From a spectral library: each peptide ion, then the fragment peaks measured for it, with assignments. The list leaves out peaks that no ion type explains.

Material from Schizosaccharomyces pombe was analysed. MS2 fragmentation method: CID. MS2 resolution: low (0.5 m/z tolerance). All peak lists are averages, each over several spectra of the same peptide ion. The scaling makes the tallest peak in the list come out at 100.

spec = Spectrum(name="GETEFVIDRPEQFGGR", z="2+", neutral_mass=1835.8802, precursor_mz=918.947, peak_mz=np.array([826.10, 473.90, 790.30, 946.40, 1273.60, 910.10, 564.40, 791.40, 547.30, 947.60, 929.40, 546.30, 1274.60, 1157.60, 1047.40, 891.20, 873.40, 772.40, 645.30, 663.30, 1158.70, 1044.40, 881.50, 1048.50, 1019.50, 693.40, 436.20, 1045.60, 930.30, 928.50, 675.30, 694.40, 548.40]), h=np.array([100, 95, 85, 62, 33, 32, 28, 27, 21, 20, 16, 14, 14, 14, 12, 12, 12, 11, 11, 10, 10, 9, 9, 8, 7, 6, 6, 6, 5, 5, 5, 4, 3]), ann=["y14++", "y8++", "y7+", "y8+", "y11+", "precursor-H2O++", "y5+ or b5+", "y7+ isotope", "y5-NH3+", "y8+ isotope", "y8-NH3+", "b5-H2O+ or y5-H2O+", "y11+ isotope", "y10-NH3+", "b9+", "b8+", "b8-H2O+", "y7-H2O+", "b6-H2O+", "b6+", "y10-NH3+ isotope", "y9-NH3+", "y15-H2O++", "b9+ isotope", "a9+", "y6+", "y4+", "y9-NH3+ isotope", "y8-NH3+ isotope", "y8-H2O+", "y6-H2O+", "y6+ isotope", "y5-NH3+ isotope"])
Certainty: secure

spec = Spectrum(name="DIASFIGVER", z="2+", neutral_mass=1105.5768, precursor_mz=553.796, peak_mz=np.array([878.50, 544.90, 460.30, 573.40, 807.40, 647.40, 516.20, 720.40, 201.10, 229.10, 803.40, 534.30, 304.20, 403.30, 629.40, 439.90, 879.40, 300.20, 704.30, 387.30, 860.50, 648.30, 517.20, 808.50, 574.30, 461.30, 932.60, 721.50, 175.10, 369.30]), h=np.array([100, 83, 81, 63, 51, 45, 35, 32, 26, 20, 14, 14, 14, 13, 12, 11, 11, 11, 10, 9, 7, 7, 7, 7, 7, 6, 5, 5, 4, 4]), ann=["y8+", "precursor-H2O++", "y4+", "y5+", "y7+", "b6+", "b5-H2O+", "y6+", "a2+", "b2+", "b8+", "b5+", "y2+", "y3+", "b6-H2O+", "y8++", "y8+ isotope", "b3+", "b7+", "b4+", "y8-H2O+", "b6+ isotope", "b5-H2O+ isotope", "y7+ isotope", "y5+ isotope", "y4+ isotope", "b9+", "y6+ isotope", "y1+", "b4-H2O+"])
Certainty: secure